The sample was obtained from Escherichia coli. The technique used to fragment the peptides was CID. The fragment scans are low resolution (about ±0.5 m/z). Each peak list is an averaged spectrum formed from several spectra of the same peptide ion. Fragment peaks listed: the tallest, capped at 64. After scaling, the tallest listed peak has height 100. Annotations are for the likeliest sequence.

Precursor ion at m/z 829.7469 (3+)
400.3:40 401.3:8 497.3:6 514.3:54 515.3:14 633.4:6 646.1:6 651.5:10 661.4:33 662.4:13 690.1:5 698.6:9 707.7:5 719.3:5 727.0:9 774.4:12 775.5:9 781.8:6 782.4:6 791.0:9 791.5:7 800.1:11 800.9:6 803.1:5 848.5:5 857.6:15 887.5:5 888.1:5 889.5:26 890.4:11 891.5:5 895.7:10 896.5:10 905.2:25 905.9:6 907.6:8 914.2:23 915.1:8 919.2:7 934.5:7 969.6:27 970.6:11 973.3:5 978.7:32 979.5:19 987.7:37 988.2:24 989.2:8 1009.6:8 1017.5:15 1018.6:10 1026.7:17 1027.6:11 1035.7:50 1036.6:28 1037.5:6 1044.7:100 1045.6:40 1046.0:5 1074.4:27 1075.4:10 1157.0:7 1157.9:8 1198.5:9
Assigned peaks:
400.3  y3 +PQR
514.3  y4 +N
661.4  y5 +F
774.4  y6 +L
889.5  y7 +D
1017.5  y8 +Q
919.2  y16^2
969.6  y17^2 +T
651.5  b6
1198.5  b11
800.1  b15^2
857.6  b16^2 +D
914.2  b17^2 +L
987.7  b18^2 +F
1044.7  b19^2 +N
1157.0  b21^2 +PQ
497.3  y4-NH3
782.4  y13-H2O^2
633.4  b6-H2O
698.6  b13-H2O^2
791.0  b15-H2O^2
848.5  b16-H2O^2
905.2  b17-H2O^2
978.7  b18-H2O^2
727.0  y12^2 or b14-H2O^2
1035.7  b10 or b19-H2O^2
401.3  y3 iso1
515.3  y4 iso1
662.4  y5 iso1
890.4  y7 iso1
1018.6  y8 iso1
Peptide: LLHVSTPASEYSQGQDLFNPQR
Confidence: 0.99
Competing matches: none in contention
Mods: none
Elemental formula: C109H167N31O36
Monoisotopic mass: 2486.2190 Da
Explained intensity: 65%
Cleavages seen: 10 of 21
Protein match: Inner membrane protein YejM (yejM, P0AD27)
Residues the ladder does not order: L1-S5, P7-Y11, S12-G14, P20-Q21